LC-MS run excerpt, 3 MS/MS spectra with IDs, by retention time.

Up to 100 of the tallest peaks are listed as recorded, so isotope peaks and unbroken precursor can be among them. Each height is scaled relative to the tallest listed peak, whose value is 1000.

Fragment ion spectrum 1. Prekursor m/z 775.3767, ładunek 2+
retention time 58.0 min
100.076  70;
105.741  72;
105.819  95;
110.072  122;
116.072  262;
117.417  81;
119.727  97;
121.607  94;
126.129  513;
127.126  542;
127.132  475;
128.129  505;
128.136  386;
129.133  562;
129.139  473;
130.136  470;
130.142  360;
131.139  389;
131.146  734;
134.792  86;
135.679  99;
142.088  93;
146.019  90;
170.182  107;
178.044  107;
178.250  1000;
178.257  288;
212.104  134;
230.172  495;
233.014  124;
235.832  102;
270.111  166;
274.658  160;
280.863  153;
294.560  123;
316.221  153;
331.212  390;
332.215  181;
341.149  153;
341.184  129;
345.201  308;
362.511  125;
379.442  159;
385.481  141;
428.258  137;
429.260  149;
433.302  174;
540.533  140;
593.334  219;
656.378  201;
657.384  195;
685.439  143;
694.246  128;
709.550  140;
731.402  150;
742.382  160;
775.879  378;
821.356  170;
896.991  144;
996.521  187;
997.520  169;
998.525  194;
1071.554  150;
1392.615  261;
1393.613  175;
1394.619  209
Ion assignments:
y2 433.302
y3 593.334
b1 345.201
Imm-H 110.072
tag ion 230.172
tag reporter 126.129
tag reporter 127.126
tag reporter 127.132
tag reporter 128.129
tag reporter 128.136
tag reporter 129.133
tag reporter 129.139
tag reporter 130.136
tag reporter 130.142
tag reporter 131.139
tag reporter 131.146
First choice: (+229.16)-DWEC(+57.02)HC(+57.02)GK(+229.16)
How sure: 90%

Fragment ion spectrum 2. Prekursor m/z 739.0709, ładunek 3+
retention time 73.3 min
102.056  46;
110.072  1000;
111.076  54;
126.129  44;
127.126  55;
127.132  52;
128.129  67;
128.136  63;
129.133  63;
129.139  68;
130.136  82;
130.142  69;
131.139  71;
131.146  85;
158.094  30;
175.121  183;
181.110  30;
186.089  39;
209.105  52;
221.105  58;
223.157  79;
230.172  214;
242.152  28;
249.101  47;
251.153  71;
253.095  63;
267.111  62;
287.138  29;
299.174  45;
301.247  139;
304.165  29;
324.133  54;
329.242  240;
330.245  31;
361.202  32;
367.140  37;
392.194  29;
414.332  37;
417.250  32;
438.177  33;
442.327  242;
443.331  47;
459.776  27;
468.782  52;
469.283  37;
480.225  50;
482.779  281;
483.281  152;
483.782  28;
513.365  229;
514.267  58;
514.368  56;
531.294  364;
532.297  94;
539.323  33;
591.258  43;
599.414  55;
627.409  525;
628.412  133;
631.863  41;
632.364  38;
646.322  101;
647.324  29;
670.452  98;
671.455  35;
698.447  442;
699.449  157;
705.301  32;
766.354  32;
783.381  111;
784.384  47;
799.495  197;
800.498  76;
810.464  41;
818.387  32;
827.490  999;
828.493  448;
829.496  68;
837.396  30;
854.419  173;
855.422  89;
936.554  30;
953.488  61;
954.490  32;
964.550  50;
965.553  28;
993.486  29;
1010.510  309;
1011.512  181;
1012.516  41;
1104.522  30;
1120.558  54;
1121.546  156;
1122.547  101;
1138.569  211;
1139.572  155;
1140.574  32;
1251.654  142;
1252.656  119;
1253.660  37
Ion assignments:
y1 175.121
y2 304.165
y3 417.250
y4 531.294
y5 646.322
y6 783.381
y6^2 392.194
y7 854.419
y8 953.488
y9 1010.510
y10 1138.569
y11 1251.654
b1 329.242
b2 442.327
b3 513.365
b4 627.409
b5 698.447
b6 827.490
b7 964.550
b7^2 482.779
b8^2 539.323
b10^2 631.863
y1-NH3 158.094
y2-NH3 287.138
y4-NH3 514.267
y6-NH3 766.354
y7-NH3 837.396
y9-NH3 993.486
y10-H2O 1120.558
y10-NH3 1121.546
b6-NH3 810.464
a1 301.247
a2 414.332
a4 599.414
a5 670.452
a6 799.495
a7 936.554
int(AH-CO) 181.110
int(AN) 186.089
int(AH) 209.105
int(HL-CO) 223.157
int(LQ) 242.152
int(EH-H2O) 249.101
int(HL) 251.153
int(HD) 253.095
int(EH) 267.111
int(IAN) 299.174
int(AHD) 324.133
int(HDN) 367.140
int(AHDN) 438.177
int(HDNL) 480.225
Imm-E 102.056
Imm-H 110.072
tag ion 230.172
tag reporter 126.129
tag reporter 127.126
tag reporter 127.132
tag reporter 128.129
tag reporter 128.136
tag reporter 129.133
tag reporter 129.139
tag reporter 130.136
tag reporter 130.142
tag reporter 131.139
tag reporter 131.146
Imm-H M+1 111.076
b1 M+1 330.245
b2 M+1 443.331
b7^2 M+1 483.281
b7^2 M+2 483.782
b3 M+1 514.368
y4 M+1 532.297
b4 M+1 628.412
b10^2 M+1 632.364
y5 M+1 647.324
a5 M+1 671.455
b5 M+1 699.449
y6 M+1 784.384
a6 M+1 800.498
b6 M+1 828.493
b6 M+2 829.496
y7 M+1 855.422
y8 M+1 954.490
b7 M+1 965.553
y9 M+1 1011.512
y9 M+2 1012.516
y10-NH3 M+1 1122.547
y10 M+1 1139.572
y10 M+2 1140.574
y11 M+1 1252.656
y11 M+2 1253.660
First choice: (+229.16)-VIANAEHLQGVAHDNLER
How sure: 99%

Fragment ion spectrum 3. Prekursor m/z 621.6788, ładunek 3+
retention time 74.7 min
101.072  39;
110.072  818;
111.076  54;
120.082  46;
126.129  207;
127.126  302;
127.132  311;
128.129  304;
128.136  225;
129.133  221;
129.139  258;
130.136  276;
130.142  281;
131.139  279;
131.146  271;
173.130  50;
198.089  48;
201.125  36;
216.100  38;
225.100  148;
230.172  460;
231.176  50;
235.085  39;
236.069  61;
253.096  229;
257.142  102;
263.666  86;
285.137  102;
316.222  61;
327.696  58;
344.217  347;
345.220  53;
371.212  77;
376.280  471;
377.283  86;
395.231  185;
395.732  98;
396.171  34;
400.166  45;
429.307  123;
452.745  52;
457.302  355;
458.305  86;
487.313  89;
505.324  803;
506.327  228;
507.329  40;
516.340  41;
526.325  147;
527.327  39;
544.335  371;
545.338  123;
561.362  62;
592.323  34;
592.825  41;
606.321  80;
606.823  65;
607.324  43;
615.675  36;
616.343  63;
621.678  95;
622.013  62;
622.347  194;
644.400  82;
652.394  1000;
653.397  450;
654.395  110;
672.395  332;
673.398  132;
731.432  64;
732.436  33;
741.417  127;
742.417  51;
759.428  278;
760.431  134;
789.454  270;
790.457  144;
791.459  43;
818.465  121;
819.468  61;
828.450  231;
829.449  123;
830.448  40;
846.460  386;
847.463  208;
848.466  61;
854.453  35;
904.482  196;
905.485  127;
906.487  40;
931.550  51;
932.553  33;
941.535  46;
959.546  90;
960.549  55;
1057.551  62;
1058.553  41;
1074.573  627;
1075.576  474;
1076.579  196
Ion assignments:
y1 376.280
y2 505.324
y3 652.394
y4 789.454
y4^2 395.231
y5 904.482
y5^2 452.745
b1 344.217
b2 457.302
b3 544.335
b4 672.395
b5 759.428
b6 846.460
b7 959.546
b8 1074.573
b9^2 606.321
y2-H2O 487.313
b3-H2O 526.325
b5-H2O 741.417
b6-H2O 828.450
b7-H2O 941.535
b8-NH3 1057.551
a1 316.222
a2 429.307
a3 516.340
a4 644.400
a5 731.432
a6 818.465
a7 931.550
p-H2O^3 615.675
p^3 621.678
int(LS-CO) 173.130
int(SQ-H2O) 198.089
int(LS) 201.125
int(SQ) 216.100
int(DH-CO) 225.100
int(DH) 253.096
int(HF-CO) 257.142
int(HF) 285.137
int(DHF) 400.166
Imm-Q 101.072
Imm-H 110.072
Imm-F 120.082
tag ion 230.172
tag reporter 126.129
tag reporter 127.126
tag reporter 127.132
tag reporter 128.129
tag reporter 128.136
tag reporter 129.133
tag reporter 129.139
tag reporter 130.136
tag reporter 130.142
tag reporter 131.139
tag reporter 131.146
Imm-H M+1 111.076
tag ion M+1 231.176
b1 M+1 345.220
y1 M+1 377.283
y4^2 M+1 395.732
b2 M+1 458.305
y2 M+1 506.327
y2 M+2 507.329
b3-H2O M+1 527.327
b3 M+1 545.338
b9^2 M+1 606.823
b9^2 M+2 607.324
p^3 M+1 622.013
y3 M+1 653.397
y3 M+2 654.395
b4 M+1 673.398
a5 M+1 732.436
b5-H2O M+1 742.417
b5 M+1 760.431
y4 M+1 790.457
y4 M+2 791.459
a6 M+1 819.468
b6-H2O M+1 829.449
b6-H2O M+2 830.448
b6 M+1 847.463
b6 M+2 848.466
y5 M+1 905.485
y5 M+2 906.487
a7 M+1 932.553
b7 M+1 960.549
b8-NH3 M+1 1058.553
b8 M+1 1075.576
b8 M+2 1076.579
First choice: (+229.16)-NLSQSSIDHFEK(+229.16)
How sure: 99%

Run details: The origin of the sample is Desulfitobacterium hafniense DCB-2. Conditions of this sample: strain: DCB-2; material: cells; extract: OFF-Gel peptide fraction; fraction: 05. enzyme=trypsin. Instrument: Orbitrap Fusion Lumos; fragmentation: HCD.